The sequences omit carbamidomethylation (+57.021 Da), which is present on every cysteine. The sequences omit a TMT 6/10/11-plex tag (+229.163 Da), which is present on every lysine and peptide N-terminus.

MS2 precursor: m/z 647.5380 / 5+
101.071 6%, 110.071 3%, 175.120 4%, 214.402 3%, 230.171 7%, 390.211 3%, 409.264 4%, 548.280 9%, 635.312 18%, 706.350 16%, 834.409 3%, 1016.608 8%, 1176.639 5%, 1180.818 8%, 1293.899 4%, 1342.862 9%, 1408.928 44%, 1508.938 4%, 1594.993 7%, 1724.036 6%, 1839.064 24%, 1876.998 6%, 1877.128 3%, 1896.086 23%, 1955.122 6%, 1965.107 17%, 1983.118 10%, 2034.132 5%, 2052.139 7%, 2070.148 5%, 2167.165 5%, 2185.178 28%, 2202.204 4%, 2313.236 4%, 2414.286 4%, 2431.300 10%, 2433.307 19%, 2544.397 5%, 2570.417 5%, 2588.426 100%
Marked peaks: imm(Q) (101.07), imm(H) (110.07), y1 (175.12), whole tag (230.17), y4 (390.21), y6 (548.28), y7 (635.31), y8 (706.35), y9 (834.41), b4 (1180.82), b5 (1293.90), b6 (1408.93), b8 (1594.99), b9 (1724.04), b10 (1839.06), b11 (1896.09), a12 (1955.12), b12-18 (1965.11), b12 (1983.12), b13-18 (2052.14), b13 (2070.15), b14-18 (2167.17), b14 (2185.18), b15 (2313.24)
Peptide candidates: {"KVKHLDGEEDGSSDQSQASGTTGGR": "high, 99%"}
Elemental formula: C124[13C]12H224N37[15N]3O50; Calculated mass: 3232.6529 Da; Mass error: +0.2 ppm; Share of listed intensity explained: 58%; Cleavages seen: 17 of 24; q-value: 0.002; Protein: Melanoma-associated antigen D2 (MAGED2, Q9UNF1); Position in protein: 179-203; Species: Homo sapiens; Precursor neutral mass: 3232.654 Da; Order not shown by the fragments: K1-H4, G7-E8, G20-T21, T22-G24

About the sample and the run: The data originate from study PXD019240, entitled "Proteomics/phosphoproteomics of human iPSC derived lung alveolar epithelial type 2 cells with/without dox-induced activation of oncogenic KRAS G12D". Sample organism: Homo sapiens. Digestion of the proteins employed trypsin. Note that the instrument was Q Exactive HF-X. Charge deconvolution was applied to those fragments whose charge was readable.